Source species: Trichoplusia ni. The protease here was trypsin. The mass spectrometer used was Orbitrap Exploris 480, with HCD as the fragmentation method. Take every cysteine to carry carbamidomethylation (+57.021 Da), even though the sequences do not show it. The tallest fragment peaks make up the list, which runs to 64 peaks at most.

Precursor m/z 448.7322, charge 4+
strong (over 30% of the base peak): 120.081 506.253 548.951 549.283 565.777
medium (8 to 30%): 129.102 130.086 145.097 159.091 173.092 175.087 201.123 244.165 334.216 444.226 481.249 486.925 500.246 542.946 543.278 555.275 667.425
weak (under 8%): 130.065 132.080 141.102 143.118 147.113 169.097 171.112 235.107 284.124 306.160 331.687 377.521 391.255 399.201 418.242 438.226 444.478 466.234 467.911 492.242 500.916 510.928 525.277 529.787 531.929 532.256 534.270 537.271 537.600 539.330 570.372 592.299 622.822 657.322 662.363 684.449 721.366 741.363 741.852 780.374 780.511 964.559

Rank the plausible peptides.
FWTRNRPGDLMRDK
Est. probability: 0.99

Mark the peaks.
120.081  Imm-F
129.102  y1-H2O
130.086  y1-NH3
147.113  y1
159.091  Imm-W
306.160  a2
331.687  y5²⁺
377.521  b9³⁺
418.242  y3
444.226  p-H2O⁴⁺
444.478  p-NH3⁴⁺
466.234  y8²⁺
486.925  y12³⁺
510.928  b12³⁺
532.256  y4-NH3
548.951  y13³⁺
549.283  y4
565.777  b9²⁺
592.299  y10-H2O²⁺
662.363  y5
721.366  y12-NH3²⁺

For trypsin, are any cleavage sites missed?
Yes, 2; the enzyme did not cut after R4 and R12.

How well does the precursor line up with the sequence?
Calculated m/z: 448.7322; error: -0.1 ppm.